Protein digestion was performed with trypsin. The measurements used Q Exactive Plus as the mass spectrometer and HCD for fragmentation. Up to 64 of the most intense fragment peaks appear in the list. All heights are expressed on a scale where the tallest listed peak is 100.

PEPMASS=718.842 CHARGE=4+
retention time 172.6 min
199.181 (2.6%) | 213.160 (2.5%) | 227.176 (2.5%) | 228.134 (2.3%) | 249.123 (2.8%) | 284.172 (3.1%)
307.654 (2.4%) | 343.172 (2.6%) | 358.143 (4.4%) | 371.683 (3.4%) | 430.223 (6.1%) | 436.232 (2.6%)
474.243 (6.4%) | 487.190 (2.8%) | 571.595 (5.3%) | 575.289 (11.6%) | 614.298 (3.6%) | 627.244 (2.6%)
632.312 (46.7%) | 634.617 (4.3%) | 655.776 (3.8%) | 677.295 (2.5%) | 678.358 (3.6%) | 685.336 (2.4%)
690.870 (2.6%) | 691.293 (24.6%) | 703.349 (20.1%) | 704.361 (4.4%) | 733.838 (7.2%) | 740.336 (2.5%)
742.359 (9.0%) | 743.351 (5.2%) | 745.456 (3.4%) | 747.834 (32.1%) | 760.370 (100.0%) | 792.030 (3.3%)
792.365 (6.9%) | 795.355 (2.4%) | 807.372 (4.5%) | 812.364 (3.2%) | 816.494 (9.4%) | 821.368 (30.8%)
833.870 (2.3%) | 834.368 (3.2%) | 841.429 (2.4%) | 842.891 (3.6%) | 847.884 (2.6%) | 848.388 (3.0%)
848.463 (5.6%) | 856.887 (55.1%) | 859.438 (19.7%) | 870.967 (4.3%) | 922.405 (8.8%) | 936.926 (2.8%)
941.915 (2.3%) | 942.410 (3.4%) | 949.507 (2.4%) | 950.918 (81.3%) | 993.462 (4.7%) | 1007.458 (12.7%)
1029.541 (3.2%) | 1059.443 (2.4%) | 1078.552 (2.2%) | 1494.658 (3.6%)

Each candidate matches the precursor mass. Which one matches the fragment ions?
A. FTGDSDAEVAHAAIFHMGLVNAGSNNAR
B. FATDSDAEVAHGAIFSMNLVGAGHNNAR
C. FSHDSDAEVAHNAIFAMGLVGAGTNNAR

Answer: C (FSHDSDAEVAHNAIFAMGLVGAGTNNAR).

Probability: 99%
Marked peaks:
mz,ion
213.160,LV internal
228.134,VGA internal
307.654,y6-18(2+)
343.172,y3-17
371.683,y8-18(2+)
430.223,y9(2+)
436.232,HNAI internal
474.243,y4
487.190,b4
571.595,b16(3+)
575.289,y5
614.298,y6-18
632.312,y6
655.776,b12(2+)
685.336,y7-18
691.293,b13(2+)
703.349,y7
742.359,y8-18
747.834,b14(2+)
760.370,y8
812.364,b15-18(2+)
821.368,b15(2+)
841.429,y9-18
847.884,b16-18(2+)
848.388,b16-18(2+)+i
856.887,b16(2+)
859.438,y9
922.405,b17(2+)
941.915,b18-18(2+)
942.410,b18-17(2+)
950.918,b18(2+)
1007.458,b19(2+)
1029.541,y11
1059.443,b10
1494.658,b14